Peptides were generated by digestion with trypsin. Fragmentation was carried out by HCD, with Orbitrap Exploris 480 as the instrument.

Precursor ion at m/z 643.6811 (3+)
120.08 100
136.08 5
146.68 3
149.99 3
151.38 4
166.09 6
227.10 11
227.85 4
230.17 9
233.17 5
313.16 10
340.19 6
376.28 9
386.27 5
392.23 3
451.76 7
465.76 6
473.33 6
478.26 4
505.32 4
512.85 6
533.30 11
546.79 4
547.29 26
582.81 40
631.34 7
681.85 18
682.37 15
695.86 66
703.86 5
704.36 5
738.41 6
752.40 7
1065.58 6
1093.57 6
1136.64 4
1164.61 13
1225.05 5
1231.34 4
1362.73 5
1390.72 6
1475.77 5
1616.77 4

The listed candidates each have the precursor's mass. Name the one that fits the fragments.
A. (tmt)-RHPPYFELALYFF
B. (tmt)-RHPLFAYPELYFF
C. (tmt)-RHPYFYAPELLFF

Answer: C
Totals of matched b and y ions: 3 for A, 3 for B and 13 for C.

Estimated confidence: high
Identified fragments: 120.08 imm. F | 695.86 b9^2 | 582.81 b7^2 | 547.29 b6^2 | 1164.61 b7 | 227.10 internal PE | 313.16 y2 | 230.17 tag ion | 752.40 b10^2 | 631.34 b8^2 | 465.76 b5^2 | 1390.72 b9 | 340.19 internal PEL | 166.09 y1 | 1093.57 b6 | 1065.58 a6 | 136.08 imm. Y | 386.27 b1 | 505.32 b2-18 | 392.23 b4^2